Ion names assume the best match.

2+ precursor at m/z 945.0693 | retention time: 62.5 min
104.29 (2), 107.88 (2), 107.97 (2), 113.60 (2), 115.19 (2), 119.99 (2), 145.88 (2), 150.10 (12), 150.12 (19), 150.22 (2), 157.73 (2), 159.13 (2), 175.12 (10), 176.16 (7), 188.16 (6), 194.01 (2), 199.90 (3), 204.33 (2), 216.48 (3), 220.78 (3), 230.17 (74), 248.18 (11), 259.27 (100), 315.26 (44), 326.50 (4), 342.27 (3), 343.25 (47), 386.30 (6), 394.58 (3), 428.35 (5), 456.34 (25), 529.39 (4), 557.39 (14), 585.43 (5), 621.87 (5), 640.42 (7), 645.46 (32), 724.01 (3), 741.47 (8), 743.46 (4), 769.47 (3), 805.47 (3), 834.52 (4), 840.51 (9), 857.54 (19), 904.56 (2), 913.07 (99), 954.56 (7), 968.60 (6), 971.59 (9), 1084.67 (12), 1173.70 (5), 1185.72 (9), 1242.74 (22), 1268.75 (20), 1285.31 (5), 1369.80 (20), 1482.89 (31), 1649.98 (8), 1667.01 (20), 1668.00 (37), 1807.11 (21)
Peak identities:
y1 +R	175.12
y3 +K(+229.16)I	645.46
y5 +PD	857.54
y6 +N	971.59
y7 +I	1084.67
y8 +T	1185.72
b1 +(+229.16)-I	343.25
b2 +L	456.34
b3 +T	557.39
b5 +M(+15.99)T	805.47
y4-17	743.46
y5-17	840.51
y6-17	954.56
y9-64	1268.75
y10-64	1369.80
y11-64	1482.89
b4-64	640.42
b5-64	741.47
b7-64	968.60
a1	315.26
a2	428.35
a3	529.39
p-64^2	913.07
tag ion	230.17
Candidates:
1) (+229.16)-ILTM(+15.99)TINPDK(+229.16)IR: confident
Modifications: a TMT 6/10/11-plex tag on the N-terminus, oxidation on M4 and a TMT 6/10/11-plex tag on K10 | Cleavages seen: 9 of 11 | Neutral mass: 1888.124 Da

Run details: Derived from Bacillus subtilis PY79. Sample conditions: strain: PY79; material: mature spores; extract: high pH reversed-phase peptide fraction; fraction: 7. The enzyme used for digestion was trypsin. The measurements were made on Orbitrap Fusion.